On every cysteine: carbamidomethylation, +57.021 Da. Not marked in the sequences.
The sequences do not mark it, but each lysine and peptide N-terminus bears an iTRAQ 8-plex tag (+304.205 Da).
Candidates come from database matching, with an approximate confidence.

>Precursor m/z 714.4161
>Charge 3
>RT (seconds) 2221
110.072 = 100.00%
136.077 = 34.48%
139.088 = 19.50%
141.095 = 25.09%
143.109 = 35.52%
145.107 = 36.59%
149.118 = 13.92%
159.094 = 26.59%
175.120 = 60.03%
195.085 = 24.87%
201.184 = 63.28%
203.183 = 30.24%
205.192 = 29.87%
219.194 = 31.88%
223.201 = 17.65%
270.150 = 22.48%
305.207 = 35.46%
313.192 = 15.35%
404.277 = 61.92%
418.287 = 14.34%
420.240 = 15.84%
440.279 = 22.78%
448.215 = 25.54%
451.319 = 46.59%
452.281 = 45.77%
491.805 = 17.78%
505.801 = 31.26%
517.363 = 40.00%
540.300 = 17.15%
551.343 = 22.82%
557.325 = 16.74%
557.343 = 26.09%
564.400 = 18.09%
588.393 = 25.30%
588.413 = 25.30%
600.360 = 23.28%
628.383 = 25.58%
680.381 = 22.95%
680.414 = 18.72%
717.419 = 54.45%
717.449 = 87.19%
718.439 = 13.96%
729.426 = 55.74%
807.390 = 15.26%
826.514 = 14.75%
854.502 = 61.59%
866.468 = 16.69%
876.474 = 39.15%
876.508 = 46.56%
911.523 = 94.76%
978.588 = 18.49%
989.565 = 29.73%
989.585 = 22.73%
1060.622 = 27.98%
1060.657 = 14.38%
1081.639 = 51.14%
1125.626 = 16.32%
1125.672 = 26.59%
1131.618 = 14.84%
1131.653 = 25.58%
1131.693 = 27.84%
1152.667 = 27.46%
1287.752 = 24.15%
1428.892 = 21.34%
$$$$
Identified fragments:
175.120  y1
557.343  y5
628.383  y6
729.426  y7
876.508  y8
989.585  y9
1060.622  y10
1131.653  y11
1287.752  y13
404.277  b1
517.363  b2
588.393  b3
717.449  b4
854.502  b5
911.523  b6
505.801  b7++
1081.639  b8
1152.667  b9
557.325  y11-H2O++
826.514  a5
110.072  H immonium
Candidate: VLAEHGVAALFTAPTAIR (very high)
Elemental formula: C91[13C]7H161N26[15N]O26
Theoretical neutral mass: 2140.2311 Da
Mass error: -2.2 ppm
Matched intensity: 46%
Cleavages seen: 14 of 17
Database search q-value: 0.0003
Taxon: Felis catus
Precursor neutral mass: 2140.226 Da
Order not fixed by the main ion series: P14-I17

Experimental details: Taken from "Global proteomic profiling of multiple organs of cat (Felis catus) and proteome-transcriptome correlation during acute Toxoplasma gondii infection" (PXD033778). Species of origin: Felis catus. Conditions of this sample: time: 7 days post-infection. Protease: trypsin. Measurements were performed with TripleTOF 5600 as the instrument.